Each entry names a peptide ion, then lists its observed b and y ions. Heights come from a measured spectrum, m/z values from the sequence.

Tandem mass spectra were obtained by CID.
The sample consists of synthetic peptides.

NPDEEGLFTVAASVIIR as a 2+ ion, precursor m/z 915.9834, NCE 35
288.203	5 = y2
401.287	13 = y3
456.173	7 = b4
500.355	17 = y4
585.215	13 = b5
587.388	42 = y5
623.880	2 = y12 2+
642.237	7 = b6
658.425	49 = y6
729.462	100 = y7
752.922	5 = y14 2+
755.321	34 = b7
810.436	2 = y15 2+
828.530	38 = y8
858.962	27 = y16 2+
902.389	28 = b8
929.578	74 = y9
1003.437	18 = b9
1076.646	97 = y10
1102.505	20 = b10
1173.542	21 = b11
1189.730	14 = y11
1244.579	18 = b12
1246.752	38 = y12
1331.611	7 = b13
1375.794	20 = y13
1430.680	3 = b14
1504.837	15 = y14
1543.764	5 = b15
1619.864	2 = y15
1656.848	5 = b16

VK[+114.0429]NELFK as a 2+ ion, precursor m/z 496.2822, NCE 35
147.113	7 = y1
294.181	28 = y2
325.679	3 = y5 2+
342.214	13 = b2
407.265	17 = y3
446.748	41 = y6 2+
456.257	6 = b3
536.308	9 = y4
585.299	8 = b4
650.351	100 = y5
698.383	19 = b5
845.452	28 = b6
892.489	14 = y6

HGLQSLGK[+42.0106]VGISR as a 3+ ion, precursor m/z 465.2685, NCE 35
175.119	2 = y1
216.632	1 = y4 2+
262.151	11 = y2
266.166	7 = y5 2+
318.677	4 = b6 2+
347.188	2 = b7 2+
351.219	3 = y6 2+
375.235	11 = y3
379.730	9 = y7 2+
432.257	100 = y4
436.230	5 = b4
479.788	1 = y9 2+
481.775	53 = b9 2+
510.285	21 = b10 2+
523.262	3 = b5
531.325	21 = y5
566.827	14 = b11 2+
610.343	7 = b12 2+
636.346	5 = b6
693.368	1 = b7
701.430	2 = y6
758.452	8 = y7
863.473	9 = b8

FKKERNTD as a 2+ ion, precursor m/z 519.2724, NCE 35
276.171	25 = b2
381.691	7 = y6 2+
402.230	3 = b6 2+
404.266	4 = b3
445.738	30 = y7 2+
452.754	34 = b7 2+
505.237	18 = y4
533.308	4 = b4
634.279	31 = y5
689.409	3 = b5
762.374	100 = y6
803.452	3 = b6
890.469	1 = y7

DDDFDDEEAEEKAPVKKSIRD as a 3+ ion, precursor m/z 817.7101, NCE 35
231.061	1 = b2
309.682	1 = y5 2+
346.088	17 = b3
373.730	3 = y6 2+
471.790	15 = y8 2+
490.262	9 = y4
493.157	5 = b4
507.309	5 = y9 2+
571.356	7 = y10 2+
608.183	4 = b5
618.357	12 = y5
635.878	15 = y11 2+
700.399	8 = y12 2+
719.760	2 = b12 2+
723.210	5 = b6
735.917	24 = y13 2+
746.452	7 = y6
755.279	2 = b13 2+
800.439	17 = y14 2+
845.520	2 = y7
852.253	2 = b7
853.339	2 = b15 2+
864.960	45 = y15 2+
922.473	78 = y16 2+
942.573	13 = y8
979.987	100 = y17 2+
981.296	64 = b8
1013.610	6 = y9
1052.333	2 = b9
1053.521	41 = y18 2+
1111.035	26 = y19 2+
1141.705	2 = y10
1181.375	1 = b10
1310.418	2 = b11
1509.550	2 = b13

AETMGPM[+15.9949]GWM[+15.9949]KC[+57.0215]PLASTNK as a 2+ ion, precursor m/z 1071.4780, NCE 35
362.203	10 = y3
449.235	50 = y4
509.771	5 = y9 2+
520.273	45 = y5
676.328	15 = y11 2+
706.777	10 = b12 2+
730.409	100 = y7
734.285	10 = b7
778.357	10 = y13 2+
791.306	25 = b8
811.845	5 = b14 2+
826.883	35 = y14 2+
847.364	20 = b15 2+
855.394	65 = y15 2+
890.440	70 = y8
920.914	50 = y16 2+
941.404	15 = b17 2+
971.438	65 = y17 2+
977.386	20 = b9
998.425	60 = b18 2+
1018.535	35 = y9
1035.959	25 = y18 2+
1124.421	20 = b10
1165.570	30 = y10
1252.516	20 = b11
1351.650	15 = y11
1408.671	35 = y12
1412.547	35 = b12
1622.683	30 = b14
1652.759	10 = y14
1693.720	45 = b15
1709.781	10 = y15
1780.753	10 = b16

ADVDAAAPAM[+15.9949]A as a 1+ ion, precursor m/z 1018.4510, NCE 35
405.180	100 = y4
476.217	17 = y5
547.254	2 = y6
614.278	11 = b7
711.331	5 = b8
733.319	3 = y8
782.368	8 = b9
929.403	40 = b10

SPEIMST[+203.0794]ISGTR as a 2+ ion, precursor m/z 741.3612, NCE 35
276.167	7 = y2
314.135	24 = b3
333.188	47 = y3
420.220	100 = y4
427.219	78 = b4
533.304	45 = y5
558.259	73 = b5
645.291	23 = b6
649.319	7 = y10 2+
697.845	3 = y11 2+
837.431	34 = y6
924.463	78 = y7
949.418	5 = b7
1055.504	87 = y8
1062.502	14 = b8
1149.534	6 = b9
1168.588	19 = y9
1297.630	4 = y10

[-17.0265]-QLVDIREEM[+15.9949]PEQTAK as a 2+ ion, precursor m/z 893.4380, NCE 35
319.198	3 = y3
439.219	4 = b4
447.256	5 = y4
552.303	1 = b5
576.299	1 = y5
617.790	1 = y10 2+
673.352	14 = y6
674.332	100 = y11 2+
708.404	2 = b6
731.846	2 = y12 2+
784.867	3 = b13 2+
820.387	7 = y7
837.446	4 = b7
949.430	2 = y8
966.489	17 = b8
1078.472	1 = y9
1113.525	27 = b9
1339.620	8 = b11
1467.678	5 = b12
1568.726	2 = b13
1639.763	4 = b14